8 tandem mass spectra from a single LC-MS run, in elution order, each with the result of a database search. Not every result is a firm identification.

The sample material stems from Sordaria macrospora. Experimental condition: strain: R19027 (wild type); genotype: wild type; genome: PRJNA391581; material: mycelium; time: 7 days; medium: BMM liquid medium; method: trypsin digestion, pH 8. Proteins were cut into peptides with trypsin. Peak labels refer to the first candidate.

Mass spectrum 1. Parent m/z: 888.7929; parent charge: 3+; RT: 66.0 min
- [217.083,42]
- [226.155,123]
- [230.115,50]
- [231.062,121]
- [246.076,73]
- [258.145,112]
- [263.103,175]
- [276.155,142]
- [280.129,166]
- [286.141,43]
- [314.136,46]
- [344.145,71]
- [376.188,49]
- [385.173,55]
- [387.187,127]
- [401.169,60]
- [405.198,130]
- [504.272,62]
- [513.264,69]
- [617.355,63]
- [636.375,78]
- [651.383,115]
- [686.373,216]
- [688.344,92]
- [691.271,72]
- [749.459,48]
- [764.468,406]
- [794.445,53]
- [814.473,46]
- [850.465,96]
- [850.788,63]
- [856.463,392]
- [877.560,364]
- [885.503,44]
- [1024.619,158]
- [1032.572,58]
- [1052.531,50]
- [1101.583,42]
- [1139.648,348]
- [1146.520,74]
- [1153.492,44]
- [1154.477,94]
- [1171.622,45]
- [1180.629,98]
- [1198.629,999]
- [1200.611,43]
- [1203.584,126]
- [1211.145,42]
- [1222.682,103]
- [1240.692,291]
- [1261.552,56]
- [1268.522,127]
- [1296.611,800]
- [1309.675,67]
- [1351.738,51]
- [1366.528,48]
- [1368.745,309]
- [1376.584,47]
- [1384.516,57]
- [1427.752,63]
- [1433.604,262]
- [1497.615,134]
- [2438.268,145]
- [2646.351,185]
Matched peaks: 276.155 is y2, 405.198 is y3, 504.272 is y4, 617.355 is y5, 1296.611 is y11, 226.155 is b2, 651.383 is b7, 764.468 is b8, 877.560 is b9, 1024.619 is b10, 1139.648 is b11, 1240.692 is b12, 1368.745 is b13, 258.145 is y2-H2O, 387.187 is y3-H2O, 686.373 is y6-H3PO4, 814.473 is y7-H3PO4, 885.503 is y8-H3PO4, 1101.583 is y10-H3PO4, 1198.629 is y11-H3PO4, 1427.752 is y13-H3PO4, 2438.268 is y23-H3PO4, 1222.682 is b12-H2O, 1351.738 is b13-NH3, 217.083 is DT internal, 230.115 is TQ internal, 263.103 is FD internal, 314.136 is PSE internal, 376.188 is LFD internal, 385.173 is PSEA internal, 513.264 is PSEAK internal
Best match: KPTGGPLLLFDTQPSEAKS[+79.9663]LVEEK
Assignment confidence: 0.95

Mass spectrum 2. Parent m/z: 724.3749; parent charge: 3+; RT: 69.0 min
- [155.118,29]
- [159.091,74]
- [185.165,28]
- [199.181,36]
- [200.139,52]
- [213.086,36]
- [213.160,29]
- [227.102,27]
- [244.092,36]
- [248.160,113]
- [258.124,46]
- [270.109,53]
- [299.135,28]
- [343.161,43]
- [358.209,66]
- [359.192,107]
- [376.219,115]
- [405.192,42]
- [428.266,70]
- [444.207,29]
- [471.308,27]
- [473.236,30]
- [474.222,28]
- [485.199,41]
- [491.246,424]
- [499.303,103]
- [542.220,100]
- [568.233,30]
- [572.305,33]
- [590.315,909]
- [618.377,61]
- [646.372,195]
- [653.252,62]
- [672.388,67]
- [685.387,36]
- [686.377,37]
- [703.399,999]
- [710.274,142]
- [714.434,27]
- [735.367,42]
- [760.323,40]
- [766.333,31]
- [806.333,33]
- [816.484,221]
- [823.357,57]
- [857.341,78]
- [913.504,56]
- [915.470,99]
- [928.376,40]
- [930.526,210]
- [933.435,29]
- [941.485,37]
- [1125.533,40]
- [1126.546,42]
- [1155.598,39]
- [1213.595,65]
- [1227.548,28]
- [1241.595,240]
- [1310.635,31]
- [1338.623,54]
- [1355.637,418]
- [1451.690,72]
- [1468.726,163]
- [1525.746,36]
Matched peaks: 248.160 is y2, 376.219 is y3, 491.246 is y4, 590.315 is y5, 816.484 is y7, 930.526 is y8, 1155.598 is y11, 1525.746 is y15, 428.266 is b3, 499.303 is b4, 646.372 is b5, 703.399 is b6, 915.470 is b8, 1241.595 is b12, 1355.637 is b13, 1468.726 is b14, 358.209 is y3-H2O, 359.192 is y3-NH3, 473.236 is y4-H2O, 474.222 is y4-NH3, 572.305 is y5-H2O, 913.504 is y8-NH3, 685.387 is b6-H2O, 1338.623 is b13-NH3, 1451.690 is b14-NH3, 471.308 is a4, 618.377 is a5, 1213.595 is a12, 185.165 is LV-CO internal, 213.086 is PD internal, 213.160 is LV internal, 244.092 is DQ internal, 258.124 is WA internal, 270.109 is GPD internal, 343.161 is VDQ internal, 405.192 is WAF internal, 444.207 is VDQT internal, 159.091 is imm. W
Best match: KIWAFGPDTN[-17.0265]GANLLVDQTK
Assignment confidence: 0.70
Could also be: something unlisted (prob. 0.30)

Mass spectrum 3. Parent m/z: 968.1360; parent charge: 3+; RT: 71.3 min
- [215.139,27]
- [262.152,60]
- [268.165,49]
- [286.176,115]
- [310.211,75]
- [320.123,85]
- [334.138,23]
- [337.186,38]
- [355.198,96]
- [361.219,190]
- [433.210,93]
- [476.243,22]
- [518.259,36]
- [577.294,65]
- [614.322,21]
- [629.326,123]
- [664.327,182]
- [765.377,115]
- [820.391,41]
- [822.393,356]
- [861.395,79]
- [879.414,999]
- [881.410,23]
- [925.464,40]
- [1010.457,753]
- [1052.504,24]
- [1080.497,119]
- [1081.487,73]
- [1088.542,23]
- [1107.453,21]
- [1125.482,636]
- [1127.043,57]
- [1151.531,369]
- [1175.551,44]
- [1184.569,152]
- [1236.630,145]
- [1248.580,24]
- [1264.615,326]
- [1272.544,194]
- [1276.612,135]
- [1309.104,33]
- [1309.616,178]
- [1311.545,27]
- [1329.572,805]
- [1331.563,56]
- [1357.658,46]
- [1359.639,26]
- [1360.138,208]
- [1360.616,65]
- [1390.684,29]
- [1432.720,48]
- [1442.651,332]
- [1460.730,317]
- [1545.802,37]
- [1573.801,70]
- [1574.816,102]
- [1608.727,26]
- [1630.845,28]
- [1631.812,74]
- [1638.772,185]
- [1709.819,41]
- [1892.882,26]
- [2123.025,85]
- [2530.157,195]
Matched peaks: 262.152 is y2, 361.219 is y3, 476.243 is y4, 577.294 is y5, 664.327 is y6, 765.377 is y7, 822.393 is y8, 879.414 is y9, 1010.457 is y10, 1125.482 is y11, 1272.544 is y12, 1329.572 is y13, 1442.651 is y14, 1638.772 is y16, 2123.025 is y20, 2530.157 is y23, 1309.104 is y24++, 1359.639 is y25++, 286.176 is b3, 1151.531 is b10, 1264.615 is b11, 1460.730 is b13, 1573.801 is b14, 1630.845 is b15, 861.395 is y9-H2O, 1107.453 is y11-H2O, 1311.545 is y13-H2O, 1175.551 is y22-NH3++, 268.165 is b3-H2O, 355.198 is b4-H2O, 518.259 is b5-H2O, 215.139 is IT internal, 310.211 is IPV internal, 320.123 is GFD internal, 433.210 is IGFD internal, 629.326 is PVIGFD internal, 1574.816 is b14 isotope
Best match: AITSYDENTRIPVIGFDMGGTSTDVSR
Assignment confidence: 0.99

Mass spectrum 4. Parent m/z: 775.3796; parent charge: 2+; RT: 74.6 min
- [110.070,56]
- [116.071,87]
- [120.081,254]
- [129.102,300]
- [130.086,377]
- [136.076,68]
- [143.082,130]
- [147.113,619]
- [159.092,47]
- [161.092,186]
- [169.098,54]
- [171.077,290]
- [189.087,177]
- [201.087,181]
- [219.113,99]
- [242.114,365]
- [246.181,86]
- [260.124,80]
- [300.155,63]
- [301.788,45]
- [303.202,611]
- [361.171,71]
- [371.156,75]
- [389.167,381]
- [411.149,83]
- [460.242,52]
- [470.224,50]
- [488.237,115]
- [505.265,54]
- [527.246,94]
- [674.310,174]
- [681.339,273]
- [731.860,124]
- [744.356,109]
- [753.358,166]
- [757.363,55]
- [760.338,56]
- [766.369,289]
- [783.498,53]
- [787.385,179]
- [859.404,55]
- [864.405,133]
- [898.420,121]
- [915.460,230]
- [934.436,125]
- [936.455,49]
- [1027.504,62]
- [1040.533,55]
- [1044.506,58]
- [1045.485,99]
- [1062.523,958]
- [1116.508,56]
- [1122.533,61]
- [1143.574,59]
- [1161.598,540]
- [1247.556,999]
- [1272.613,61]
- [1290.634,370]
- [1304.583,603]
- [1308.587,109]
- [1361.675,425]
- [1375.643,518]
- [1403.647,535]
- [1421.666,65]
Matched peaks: no ion series assigned
Best match: not identified

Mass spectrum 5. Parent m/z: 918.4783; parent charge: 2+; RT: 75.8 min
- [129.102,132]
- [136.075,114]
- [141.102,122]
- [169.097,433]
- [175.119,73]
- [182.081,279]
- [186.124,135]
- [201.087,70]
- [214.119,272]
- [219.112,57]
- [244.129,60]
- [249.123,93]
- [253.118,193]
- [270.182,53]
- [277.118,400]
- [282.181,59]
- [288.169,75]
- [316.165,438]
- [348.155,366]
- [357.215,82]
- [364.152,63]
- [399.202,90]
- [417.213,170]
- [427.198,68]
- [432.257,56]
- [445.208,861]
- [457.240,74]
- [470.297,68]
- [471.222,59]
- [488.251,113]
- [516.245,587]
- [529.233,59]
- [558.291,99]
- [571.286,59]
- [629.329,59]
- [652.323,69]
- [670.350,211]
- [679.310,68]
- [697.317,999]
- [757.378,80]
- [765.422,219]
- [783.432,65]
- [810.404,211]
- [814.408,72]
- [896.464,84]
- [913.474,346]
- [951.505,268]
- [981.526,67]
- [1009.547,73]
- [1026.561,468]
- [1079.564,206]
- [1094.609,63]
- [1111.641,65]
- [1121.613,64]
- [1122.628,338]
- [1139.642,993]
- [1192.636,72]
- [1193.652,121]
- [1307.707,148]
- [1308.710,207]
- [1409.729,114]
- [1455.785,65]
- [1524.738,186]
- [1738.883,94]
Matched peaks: 182.081 is y1, 253.118 is y2, 529.233 is y4, 697.317 is y6, 810.404 is y7, 1079.564 is y10, 457.240 is b4, 571.286 is b5, 670.350 is b6, 757.378 is b7, 814.408 is b8, 913.474 is b9, 1026.561 is b10, 1139.642 is b11, 364.152 is y3-H2O, 679.310 is y6-H2O, 1122.628 is b11-NH3, 1111.641 is a11, 141.102 is PA-CO internal, 169.097 is PA internal, 186.124 is NV-CO internal, 201.087 is EA internal, 214.119 is NV internal, 219.112 is AF internal, 244.129 is VSG internal, 249.123 is FE-CO internal, 270.182 is GVL internal, 277.118 is FE internal, 282.181 is LPA internal, 316.165 is PAF internal, 348.155 is AFE internal, 357.215 is SGVL internal, 445.208 is PAFE internal, 471.222 is QENV internal, 516.245 is PAFEA internal, 136.075 is imm. Y
Best match: AKQENVSGVLLPAFEAY
Assignment confidence: 0.99

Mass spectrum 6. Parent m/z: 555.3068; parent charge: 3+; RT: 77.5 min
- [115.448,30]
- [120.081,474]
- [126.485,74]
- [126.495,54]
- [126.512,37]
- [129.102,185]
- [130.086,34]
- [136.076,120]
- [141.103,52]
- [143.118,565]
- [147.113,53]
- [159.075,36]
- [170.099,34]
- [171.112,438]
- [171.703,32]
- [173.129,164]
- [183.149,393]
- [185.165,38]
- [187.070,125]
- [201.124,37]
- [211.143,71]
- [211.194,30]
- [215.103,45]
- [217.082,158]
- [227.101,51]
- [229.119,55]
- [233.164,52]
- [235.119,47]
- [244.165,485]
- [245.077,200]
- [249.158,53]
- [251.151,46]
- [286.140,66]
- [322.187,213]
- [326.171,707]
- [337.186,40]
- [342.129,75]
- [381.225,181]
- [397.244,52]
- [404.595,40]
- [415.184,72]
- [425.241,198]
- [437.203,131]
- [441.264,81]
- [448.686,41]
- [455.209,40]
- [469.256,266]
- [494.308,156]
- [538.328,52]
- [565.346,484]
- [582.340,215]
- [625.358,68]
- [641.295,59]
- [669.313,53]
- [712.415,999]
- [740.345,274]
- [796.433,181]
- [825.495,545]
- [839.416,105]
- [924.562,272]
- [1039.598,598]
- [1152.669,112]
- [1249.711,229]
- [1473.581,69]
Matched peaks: 147.113 is y1, 244.165 is y2, 381.225 is y3, 494.308 is y4, 565.346 is y5, 712.415 is y6, 825.495 is y7, 924.562 is y8, 1039.598 is y9, 1152.669 is y10, 1249.711 is y11, 625.358 is y11++, 171.112 is b2, 286.140 is b3, 415.184 is b4, 740.345 is b7, 839.416 is b8, 129.102 is y1-H2O, 130.086 is y1-NH3, 143.118 is a2, 159.075 is AD-CO internal, 183.149 is PI-CO internal, 187.070 is AD internal, 201.124 is ID-CO internal, 211.143 is PI internal, 215.103 is DV internal, 217.082 is DE-CO internal, 227.101 is EP internal, 229.119 is ID internal, 235.119 is HP internal, 245.077 is DE internal, 251.151 is LH internal, 322.187 is ALH internal, 326.171 is PID internal, 342.129 is DEP internal, 425.241 is PIDV internal, 469.256 is FALH internal, 120.081 is imm. F
Best match: VADEPIDVLFALHPK
Assignment confidence: 0.99

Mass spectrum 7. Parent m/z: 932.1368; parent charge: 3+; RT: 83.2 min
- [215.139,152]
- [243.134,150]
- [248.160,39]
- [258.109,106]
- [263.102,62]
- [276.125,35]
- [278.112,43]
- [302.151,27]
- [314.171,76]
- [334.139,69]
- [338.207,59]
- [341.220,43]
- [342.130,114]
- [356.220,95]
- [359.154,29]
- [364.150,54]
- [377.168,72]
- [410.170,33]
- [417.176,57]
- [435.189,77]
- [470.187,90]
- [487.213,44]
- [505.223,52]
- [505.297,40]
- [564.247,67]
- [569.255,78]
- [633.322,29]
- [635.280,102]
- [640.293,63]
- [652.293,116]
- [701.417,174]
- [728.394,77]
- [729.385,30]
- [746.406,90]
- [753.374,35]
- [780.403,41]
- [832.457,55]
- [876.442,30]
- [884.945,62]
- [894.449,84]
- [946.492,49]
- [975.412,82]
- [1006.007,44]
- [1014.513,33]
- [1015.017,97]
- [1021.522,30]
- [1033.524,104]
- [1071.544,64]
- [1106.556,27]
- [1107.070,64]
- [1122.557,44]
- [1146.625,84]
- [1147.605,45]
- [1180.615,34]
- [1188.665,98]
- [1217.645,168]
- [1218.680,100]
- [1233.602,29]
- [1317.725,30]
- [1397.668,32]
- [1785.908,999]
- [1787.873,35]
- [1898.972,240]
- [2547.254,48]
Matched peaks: no ion series assigned
Best match: unknown

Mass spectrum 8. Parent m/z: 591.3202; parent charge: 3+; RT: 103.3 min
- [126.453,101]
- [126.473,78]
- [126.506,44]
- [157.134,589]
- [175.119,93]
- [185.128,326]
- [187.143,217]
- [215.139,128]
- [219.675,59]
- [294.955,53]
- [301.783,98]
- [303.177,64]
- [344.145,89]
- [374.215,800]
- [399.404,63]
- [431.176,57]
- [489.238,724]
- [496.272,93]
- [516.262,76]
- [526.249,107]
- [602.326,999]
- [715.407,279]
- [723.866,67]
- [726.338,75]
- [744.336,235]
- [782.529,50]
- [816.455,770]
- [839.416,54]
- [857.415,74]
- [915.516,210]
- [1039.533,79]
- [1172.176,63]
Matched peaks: 175.119 is y1, 303.177 is y3, 374.215 is y4, 489.238 is y5, 602.326 is y6, 715.407 is y7, 816.455 is y8, 915.516 is y9, 185.128 is b2, 744.336 is b7, 857.415 is b8, 496.272 is b5-H2O, 726.338 is b7-H2O, 839.416 is b8-H2O, 1039.533 is b10-H2O, 157.134 is a2, 187.143 is TL-CO internal, 215.139 is TL internal, 344.145 is IDD internal, 431.176 is SIDD internal
Best match: ALESIDDIVTLLDAGAR
Assignment confidence: 0.99